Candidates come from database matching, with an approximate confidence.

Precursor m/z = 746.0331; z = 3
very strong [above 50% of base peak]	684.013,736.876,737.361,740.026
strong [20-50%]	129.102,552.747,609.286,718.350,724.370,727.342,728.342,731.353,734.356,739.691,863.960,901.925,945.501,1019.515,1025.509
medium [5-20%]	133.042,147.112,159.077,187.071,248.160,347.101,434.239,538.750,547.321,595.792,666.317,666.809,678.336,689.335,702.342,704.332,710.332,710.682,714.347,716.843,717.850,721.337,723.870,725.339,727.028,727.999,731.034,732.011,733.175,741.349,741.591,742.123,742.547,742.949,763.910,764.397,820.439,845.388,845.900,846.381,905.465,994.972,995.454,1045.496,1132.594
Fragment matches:
y1 +K: 147.112
y2 +T: 248.160
y3 +W: 434.239
y4 +L: 547.321
y7 +TQE: 905.465
y8 +N: 1019.515
y9 +L: 1132.594
y12 2+ +RTH: 763.910
y13 2+ +I: 820.439
y14 2+ +S: 863.960
y15 2+ +Y: 945.501
y16 2+ +C[Carbamidomethyl]: 1025.509
y16 3+: 684.013
y17 3+ +E: 727.028
b2 +GE: 187.071
b3 +C[Carbamidomethyl]: 347.101
b9 2+: 552.747
b10 2+ +L: 609.286
b11 2+ +N: 666.317
b12 2+ +T: 716.843
b14 2+ +QE: 845.388
b15 2+ +L: 901.925
b16 2+ +W: 994.972
b17 2+ +T: 1045.496
y1-H2O: 129.102
a2: 159.077
p-H2O 3+: 740.026
imm. C(cam): 133.042
Putative IDs:
1. GEC[Carbamidomethyl]YSIRTHLNTQELWTK - almost certain
Mods: carbamidomethylation on C3; Formula: C97H150N28O31S; Precursor error: +1.4 ppm; Matched intensity: 49%; Order not fixed by the main ion series: R7-H9, Q13-E14

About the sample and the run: Recorded for this sample: run type: standard. Ion dissociation was performed by HCD. The peptides are synthetic standards.